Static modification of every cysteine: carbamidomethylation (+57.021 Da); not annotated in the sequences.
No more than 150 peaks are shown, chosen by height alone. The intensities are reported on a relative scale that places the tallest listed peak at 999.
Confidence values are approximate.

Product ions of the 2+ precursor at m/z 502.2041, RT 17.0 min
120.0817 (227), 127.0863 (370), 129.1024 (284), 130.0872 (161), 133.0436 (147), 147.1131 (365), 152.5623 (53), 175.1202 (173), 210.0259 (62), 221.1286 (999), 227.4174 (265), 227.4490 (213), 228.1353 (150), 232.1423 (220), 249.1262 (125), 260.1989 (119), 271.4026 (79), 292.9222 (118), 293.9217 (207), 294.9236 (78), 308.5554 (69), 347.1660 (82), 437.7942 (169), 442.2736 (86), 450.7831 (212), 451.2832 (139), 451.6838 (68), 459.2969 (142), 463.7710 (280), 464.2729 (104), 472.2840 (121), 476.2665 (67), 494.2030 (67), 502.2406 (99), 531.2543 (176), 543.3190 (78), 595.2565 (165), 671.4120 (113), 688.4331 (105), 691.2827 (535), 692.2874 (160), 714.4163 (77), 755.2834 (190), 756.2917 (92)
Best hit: TFCTM[+15.9949]DGR
Confidence: very strong
PTMs: oxidation on M5
Share of listed intensity explained: 35%
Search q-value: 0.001
Stretches of unproven order: none
Matched peaks:
immonium F: 120.0817
immonium C(cam): 133.0436
y1: 175.1202
a2: 221.1286
y2: 232.1423
b2: 249.1262
y3: 347.1660
y7^2: 451.6838
y4: 494.2030
y5-64: 531.2543
y5: 595.2565
y6: 755.2834
y6 13C: 756.2917

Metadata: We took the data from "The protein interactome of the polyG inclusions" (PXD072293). Species sampled: Homo sapiens. The sample: strain: HEK293T; material: cells; genotype: nuclear polyG-EGFP overexpression; treatment: transfection with polyG-EGFP plasmid; time: 48 hours post transfection; extract: purified sarcosyl-insoluble inclusion fraction. The protein sample was treated with trypsin for digestion. MS instrument: timsTOF Pro | fragmentation: HCD.